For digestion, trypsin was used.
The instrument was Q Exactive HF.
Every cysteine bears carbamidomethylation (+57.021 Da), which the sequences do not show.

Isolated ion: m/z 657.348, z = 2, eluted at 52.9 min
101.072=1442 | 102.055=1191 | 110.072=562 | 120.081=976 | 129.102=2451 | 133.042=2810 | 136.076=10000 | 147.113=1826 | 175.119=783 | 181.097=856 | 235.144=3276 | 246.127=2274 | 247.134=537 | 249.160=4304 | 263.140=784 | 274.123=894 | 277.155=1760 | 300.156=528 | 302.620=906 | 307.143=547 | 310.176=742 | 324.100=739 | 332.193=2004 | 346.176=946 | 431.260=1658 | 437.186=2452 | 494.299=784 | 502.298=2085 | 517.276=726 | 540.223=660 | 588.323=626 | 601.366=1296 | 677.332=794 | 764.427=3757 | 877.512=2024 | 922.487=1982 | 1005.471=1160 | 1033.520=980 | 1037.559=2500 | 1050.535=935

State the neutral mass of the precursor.
In daltons, 1312.681, from (m/z − 1.00728) × 2.

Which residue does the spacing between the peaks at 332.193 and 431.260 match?
Observed difference: 99.067. Matching residue: valine (V). Residue mass: 99.068.

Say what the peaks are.
y1 = 147.113, y3 = 332.193, y4 = 431.260, y5 = 502.298, y6 = 601.366, y7 = 764.427, y8 = 877.512, b2 = 277.155, b3 = 437.186, y1-H2O = 129.102, a2 = 249.160, int(YV-CO) = 235.144, int(CI-CO) = 246.127, int(YV) = 263.140, int(CI) = 274.123, int(YC) = 324.100, immonium Q = 101.072, immonium C(cam) = 133.042, immonium Y = 136.076

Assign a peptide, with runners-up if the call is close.
LYCIYVAVGQK [99%]

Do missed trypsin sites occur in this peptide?
Zero missed sites.